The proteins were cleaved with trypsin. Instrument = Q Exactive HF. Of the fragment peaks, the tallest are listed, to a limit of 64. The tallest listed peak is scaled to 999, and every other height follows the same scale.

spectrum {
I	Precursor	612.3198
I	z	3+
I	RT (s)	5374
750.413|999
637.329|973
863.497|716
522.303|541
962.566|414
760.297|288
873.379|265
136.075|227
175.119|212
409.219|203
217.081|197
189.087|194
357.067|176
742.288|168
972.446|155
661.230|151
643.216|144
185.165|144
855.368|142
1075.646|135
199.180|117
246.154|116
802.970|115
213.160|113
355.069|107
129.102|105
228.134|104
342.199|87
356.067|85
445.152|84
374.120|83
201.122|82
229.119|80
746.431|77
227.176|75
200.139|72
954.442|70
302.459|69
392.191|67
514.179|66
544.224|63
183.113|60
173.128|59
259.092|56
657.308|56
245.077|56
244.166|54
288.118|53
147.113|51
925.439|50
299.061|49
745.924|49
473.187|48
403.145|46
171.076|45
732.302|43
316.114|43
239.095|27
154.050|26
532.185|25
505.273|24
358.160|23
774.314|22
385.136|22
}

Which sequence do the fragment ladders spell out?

The precursor ion at m/z 612.3198 carries charge 3+, so its neutral mass is 1833.938 Da.

The y ions, taken from the C-terminus, build up from water plus a proton (19.018):
y1 175.119: +156.101 = R
y2 246.154: +71.035 = A
y3 409.219: +163.065 = Y
y4 522.303: +113.084 = L/I
y5 637.329: +115.026 = D
y6 750.413: +113.084 = L/I
y7 863.497: +113.084 = L/I
y8 962.566: +99.069 = V
y9 1075.646: +113.080 = L/I
MH+ - last y ion: 759.30 = an unread stretch

Start at 1.007 (a proton) and follow the b series from the N-terminus:
b2 217.081: +216.074 = a gap that could be D + T, or E + S
b3 288.118: +71.037 = A
b4 403.145: +115.027 = D
b5 532.185: +129.040 = E
b6 661.230: +129.045 = E
b7 760.297: +99.067 = V
b8 873.379: +113.082 = L/I
b9 972.446: +99.067 = V

So far the sequence reads [gap 216.074]ADEEVLVLLDLYAR, with masses in place of the unread parts. Each L may be isoleucine.

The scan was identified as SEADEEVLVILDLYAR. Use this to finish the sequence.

The gap of 216.074 is SE, calculated 216.075.
The peptide's calculated mass is 1833.936 Da.

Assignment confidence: very strong, 99%
Labelled peaks: 136.08 imm(Y); 175.12 y1; 185.17 int. VL-CO; 189.09 a2; 199.18 int. IL-CO; 201.12 int. EV-CO; 213.16 int. VL; 217.08 b2; 227.18 int. IL; 229.12 int. EV; 245.08 int. DE; 246.15 y2; 259.09 int. EE; 288.12 b3; 316.11 int. EAD; 342.20 int. EVL; 358.16 int. EEV; 374.12 int. DEE; 385.14 b4-H2O; 392.19 y3-NH3; 403.15 b4; 409.22 y3; 445.15 int. EADE; 473.19 int. DEEV; 505.27 y4-NH3; 514.18 b5-H2O; 522.30 y4; 532.19 b5; 637.33 y5; 643.22 b6-H2O; 661.23 b6; 732.30 a7; 742.29 b7-H2O; 750.41 y6; 760.30 b7; 855.37 b8-H2O; 863.50 y7; 873.38 b8; 954.44 b9-H2O; 962.57 y8; 972.45 b9; 1075.65 y9